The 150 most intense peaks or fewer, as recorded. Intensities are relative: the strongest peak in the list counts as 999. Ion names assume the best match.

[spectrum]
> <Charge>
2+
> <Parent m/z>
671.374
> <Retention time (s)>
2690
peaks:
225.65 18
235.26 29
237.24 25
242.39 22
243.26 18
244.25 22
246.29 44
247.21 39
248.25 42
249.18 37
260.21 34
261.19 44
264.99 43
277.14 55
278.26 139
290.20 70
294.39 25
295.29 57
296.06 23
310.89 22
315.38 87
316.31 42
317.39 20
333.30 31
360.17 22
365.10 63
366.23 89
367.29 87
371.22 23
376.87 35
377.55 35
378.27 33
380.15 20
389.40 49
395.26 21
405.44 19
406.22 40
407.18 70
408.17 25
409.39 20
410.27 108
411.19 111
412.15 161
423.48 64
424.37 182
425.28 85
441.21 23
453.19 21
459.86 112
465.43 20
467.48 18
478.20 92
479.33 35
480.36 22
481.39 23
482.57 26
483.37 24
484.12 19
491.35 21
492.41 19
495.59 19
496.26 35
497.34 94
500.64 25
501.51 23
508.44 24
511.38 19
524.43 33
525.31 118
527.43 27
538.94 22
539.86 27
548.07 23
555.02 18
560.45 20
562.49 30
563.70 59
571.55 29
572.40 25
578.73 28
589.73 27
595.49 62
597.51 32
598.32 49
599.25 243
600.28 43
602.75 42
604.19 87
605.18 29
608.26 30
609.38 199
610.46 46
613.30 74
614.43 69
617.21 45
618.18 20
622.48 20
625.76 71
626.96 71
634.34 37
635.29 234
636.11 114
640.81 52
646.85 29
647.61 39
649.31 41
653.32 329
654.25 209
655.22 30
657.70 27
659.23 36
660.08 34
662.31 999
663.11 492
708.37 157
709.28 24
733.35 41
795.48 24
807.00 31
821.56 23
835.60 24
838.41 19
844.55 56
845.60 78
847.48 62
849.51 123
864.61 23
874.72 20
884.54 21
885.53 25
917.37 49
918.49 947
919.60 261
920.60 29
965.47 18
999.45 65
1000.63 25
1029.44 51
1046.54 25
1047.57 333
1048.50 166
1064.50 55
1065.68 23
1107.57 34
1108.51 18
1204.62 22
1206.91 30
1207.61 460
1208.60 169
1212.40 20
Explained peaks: [(277.14, "b2-H2O"), (278.26, "y2"), (406.22, "b3-H2O"), (407.18, "b3-NH3"), (408.17, "b3-NH3 13C"), (411.19, "y7^2+"), (424.37, "b3"), (459.86, "y8^2+"), (478.20, "y4"), (479.33, "y4 13C"), (604.19, "y10^2+"), (609.38, "y5"), (610.46, "y5 13C"), (634.34, "b5"), (662.31, "precursor-H2O^2+"), (708.37, "y6"), (709.28, "y6 13C"), (733.35, "b6"), (821.56, "y7"), (918.49, "y8"), (919.60, "y8 13C"), (965.47, "b8"), (1046.54, "b9-H2O"), (1047.57, "y9"), (1048.50, "y9 13C"), (1064.50, "b9"), (1065.68, "b9 13C"), (1207.61, "y10"), (1208.60, "y10 13C")]
Assignment: K[Label:13C(6)]C[Carbamidomethyl]EPIVMTVPR[Label:13C(6)] [99%]
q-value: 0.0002; Protein match: Coronin-1B (Coro1b, Q9WUM3); Residues: 344-354; Precursor neutral mass: 1340.733 Da; Residues the ladder does not order: P10-R11

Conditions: Sample from Mus musculus. Conditions of this sample: strain: TtT/GF; material: cultured cells; silac mix: vehicle (light) and SB431542 TGFβ receptor I inhibitor (heavy); fraction: fraction 21. Proteolysis was carried out with trypsin. Acquisition instrument: LTQ Orbitrap. The fragment scans are low resolution (about ±0.5 m/z).